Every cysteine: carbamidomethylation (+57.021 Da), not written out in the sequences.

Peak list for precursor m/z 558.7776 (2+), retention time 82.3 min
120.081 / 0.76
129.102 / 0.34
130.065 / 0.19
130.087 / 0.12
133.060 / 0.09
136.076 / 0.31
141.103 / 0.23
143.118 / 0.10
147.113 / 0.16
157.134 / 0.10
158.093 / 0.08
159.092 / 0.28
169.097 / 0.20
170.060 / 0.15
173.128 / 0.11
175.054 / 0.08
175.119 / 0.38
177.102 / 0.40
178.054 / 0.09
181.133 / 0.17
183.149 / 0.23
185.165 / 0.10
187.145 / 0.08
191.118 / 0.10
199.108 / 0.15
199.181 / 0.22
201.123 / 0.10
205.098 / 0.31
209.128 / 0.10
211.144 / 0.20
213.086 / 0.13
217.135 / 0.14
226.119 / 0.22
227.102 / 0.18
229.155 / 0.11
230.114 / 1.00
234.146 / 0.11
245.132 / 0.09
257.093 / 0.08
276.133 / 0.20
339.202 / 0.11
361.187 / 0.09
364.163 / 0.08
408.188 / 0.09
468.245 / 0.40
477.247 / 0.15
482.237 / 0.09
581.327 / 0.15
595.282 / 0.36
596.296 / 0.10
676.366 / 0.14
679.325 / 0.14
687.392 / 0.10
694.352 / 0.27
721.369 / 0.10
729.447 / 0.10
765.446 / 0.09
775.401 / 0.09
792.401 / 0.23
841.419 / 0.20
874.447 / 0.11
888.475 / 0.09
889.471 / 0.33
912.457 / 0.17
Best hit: GFAFVSFADR (confidence 99%)
Molecular formula: C53H73N13O14 | Mass error: +0.6 ppm | Intensity explained: 26%
Fragment ions: 175.12: y1 | 595.28: y5 | 694.35: y6 | 841.42: y7 | 912.46: y8 | 205.10: b2 | 276.13: b3 | 158.09: y1-NH3 | 177.10: a2 | 120.08: immonium F

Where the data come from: Derived from Sporothrix sp. Protease for the digest: trypsin. The measurements used Orbitrap Exploris 480 as the mass spectrometer and HCD for fragmentation.